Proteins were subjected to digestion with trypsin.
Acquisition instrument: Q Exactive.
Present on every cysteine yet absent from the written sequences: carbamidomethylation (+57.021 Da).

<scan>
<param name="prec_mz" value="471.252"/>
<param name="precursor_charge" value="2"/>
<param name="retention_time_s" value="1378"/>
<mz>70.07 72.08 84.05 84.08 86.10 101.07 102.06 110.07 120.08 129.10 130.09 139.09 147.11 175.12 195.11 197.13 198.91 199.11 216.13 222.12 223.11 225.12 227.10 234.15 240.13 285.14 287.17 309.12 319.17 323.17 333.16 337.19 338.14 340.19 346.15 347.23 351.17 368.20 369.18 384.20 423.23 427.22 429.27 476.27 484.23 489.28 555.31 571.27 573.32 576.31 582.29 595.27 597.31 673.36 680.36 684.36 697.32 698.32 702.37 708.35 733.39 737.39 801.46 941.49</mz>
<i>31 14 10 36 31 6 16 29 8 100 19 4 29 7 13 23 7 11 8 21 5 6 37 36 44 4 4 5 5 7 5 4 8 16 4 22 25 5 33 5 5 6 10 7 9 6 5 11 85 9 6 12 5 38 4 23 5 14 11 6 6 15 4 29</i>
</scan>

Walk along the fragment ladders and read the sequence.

The precursor has m/z 471.252 and charge 2+, which gives a neutral mass of 940.489 Da.

y ions: C-terminus first, starting mass water plus a proton (19.018):
y1 147.11: +128.09 = K
y2 234.15: +87.04 = S
y3 347.23: +113.08 = L/I
y4 476.27: +129.04 = E
y5 573.32: +97.05 = P
y6 702.37: +129.05 = E
MH+ exceeds the last y ion by 239.13, corresponding to a gap of unknown composition

b ions in order from the N-terminus, measured from a proton (1.007):
b ion 240.13: +239.12 = a gap of unknown composition
b ion 369.18: +129.05 = E
b ion 595.27: +226.09 = tentatively E + P, order unknown
b ion 708.35: +113.08 = L/I
Whole peptide (MH+, less water) minus the last b ion: 215.14 = tentatively K + S, order unknown

From these steps alone: <gap 239.12>EPELSK. L stands for leucine or isoleucine, which have the same mass.

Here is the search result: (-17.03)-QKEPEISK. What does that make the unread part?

Gap 239.12 -> (-17.03)-QK (239.127)
The peptide's calculated mass is 940.487 Da.

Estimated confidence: 0.99
Fragment annotation: 129.10 (y1-H2O); 573.32 (y5); 240.13 (b2); 227.10 (EP internal); 84.08 (K-NH3 immonium); 234.15 (y2); 369.18 (b3); 70.07 (P immonium); 86.10 (L/I immonium); 941.49 (precursor); 147.11 (y1); 351.17 (b3-H2O); 684.36 (y6-H2O); 347.23 (y3); 222.12 (b2-H2O); 130.09 (y1-NH3); 102.06 (E immonium); 340.19 (PEI internal); 595.27 (b5); 702.37 (y6); 199.11 (EP-CO internal); 84.05 (a1); 216.13 (y2-H2O); 476.27 (y4); 708.35 (b6); 101.07 (Q immonium); 427.22 (PEIS internal); 223.11 (b2-NH3); 555.31 (y5-H2O); 680.36 (a6); 287.17 (y5 2+)